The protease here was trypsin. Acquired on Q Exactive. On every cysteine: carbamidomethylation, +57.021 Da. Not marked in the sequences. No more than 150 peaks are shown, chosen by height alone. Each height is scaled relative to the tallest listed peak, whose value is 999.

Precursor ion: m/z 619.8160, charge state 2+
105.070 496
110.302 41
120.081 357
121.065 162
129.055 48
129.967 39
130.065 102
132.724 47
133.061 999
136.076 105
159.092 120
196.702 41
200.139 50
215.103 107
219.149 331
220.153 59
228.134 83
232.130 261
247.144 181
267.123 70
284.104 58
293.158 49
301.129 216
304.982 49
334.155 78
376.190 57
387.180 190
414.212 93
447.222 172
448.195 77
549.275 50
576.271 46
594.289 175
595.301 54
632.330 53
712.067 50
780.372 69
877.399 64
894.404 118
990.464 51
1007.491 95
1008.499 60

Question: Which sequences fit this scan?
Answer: {"FVEAFWNIVN": 0.99}

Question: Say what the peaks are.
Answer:
m/z 120.081: Imm-F
m/z 133.061: y(1)
m/z 159.092: Imm-W
m/z 200.139: int NI-CO
m/z 215.103: y(2)-NH3
m/z 219.149: a(2)
m/z 220.153: a(2) isotope
m/z 228.134: int NI
m/z 232.130: y(2)
m/z 247.144: b(2)
m/z 301.129: int WN
m/z 334.155: int FW
m/z 376.190: b(3)
m/z 414.212: int WNI
m/z 447.222: b(4)
m/z 448.195: int FWN
m/z 576.271: b(5)-H2O
m/z 594.289: b(5)
m/z 780.372: b(6)
m/z 877.399: b(7)-NH3
m/z 894.404: b(7)
m/z 990.464: b(8)-NH3
m/z 1007.491: b(8)
m/z 1008.499: b(8) isotope

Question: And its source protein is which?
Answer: Superoxide dismutase (C7S16_2688, A0AAW9CUY6, Burkholderia thailandensis), residues 174 to 183.

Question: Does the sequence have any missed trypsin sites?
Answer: Zero missed sites.

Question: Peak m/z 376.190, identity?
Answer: At m/z 376.190: b(3), corresponding to the first 3 residues (FVE), charge 1+.